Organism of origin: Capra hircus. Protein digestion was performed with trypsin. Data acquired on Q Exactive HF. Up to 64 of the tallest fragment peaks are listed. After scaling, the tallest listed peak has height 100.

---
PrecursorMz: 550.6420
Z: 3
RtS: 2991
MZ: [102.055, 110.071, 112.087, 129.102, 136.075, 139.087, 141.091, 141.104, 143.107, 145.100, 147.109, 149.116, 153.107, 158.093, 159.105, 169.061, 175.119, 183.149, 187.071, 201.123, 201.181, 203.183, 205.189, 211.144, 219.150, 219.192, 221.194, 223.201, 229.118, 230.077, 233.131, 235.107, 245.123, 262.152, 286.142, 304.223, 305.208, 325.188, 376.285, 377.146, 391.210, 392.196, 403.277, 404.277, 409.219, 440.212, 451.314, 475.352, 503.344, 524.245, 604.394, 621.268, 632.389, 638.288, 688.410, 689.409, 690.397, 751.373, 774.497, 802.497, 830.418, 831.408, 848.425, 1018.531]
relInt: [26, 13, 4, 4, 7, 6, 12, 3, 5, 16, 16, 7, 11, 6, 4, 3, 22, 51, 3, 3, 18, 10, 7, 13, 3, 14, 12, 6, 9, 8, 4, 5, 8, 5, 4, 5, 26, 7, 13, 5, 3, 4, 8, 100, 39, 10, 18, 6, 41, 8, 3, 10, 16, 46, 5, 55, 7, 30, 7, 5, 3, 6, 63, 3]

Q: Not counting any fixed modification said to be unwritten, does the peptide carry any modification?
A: Yes, list an iTRAQ 8-plex tag on the N-terminus.

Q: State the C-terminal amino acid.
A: Arginine, written R.

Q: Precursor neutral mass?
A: 1648.904 Da, where the mass equals 3 times (m/z − 1.00728).

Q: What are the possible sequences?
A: [iTRAQ8plex]-VVEGLPINDFSR - 99%

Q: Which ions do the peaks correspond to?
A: 404.277 [b1], 848.425 [y7], 689.409 [b4], 183.149 [internal LP-28], 638.288 [y5], 503.344 [b2], 409.219 [y3], 751.373 [y6], 102.055 [immonium E], 175.119 [y1], 632.389 [b3], 376.285 [a1], 211.144 [internal LP], 621.268 [y5-17], 440.212 [internal PIND], 229.118 [internal VE], 245.123 [y2-17], 524.245 [y4], 230.077 [internal ND], 325.188 [internal PIN], 774.497 [a5], 158.093 [y1-17], 475.352 [a2], 262.152 [y2], 235.107 [internal FS], 802.497 [b5], 377.146 [internal NDF], 392.196 [y3-17], 112.087 [immonium R-17], 1018.531 [y9], 201.123 [internal VE-28], 830.418 [y7-18], 604.394 [a3], 391.210 [y3-18], 187.071 [internal EG], 169.061 [internal EG-18]

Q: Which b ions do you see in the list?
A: b1, b2, b3, b4 and b5.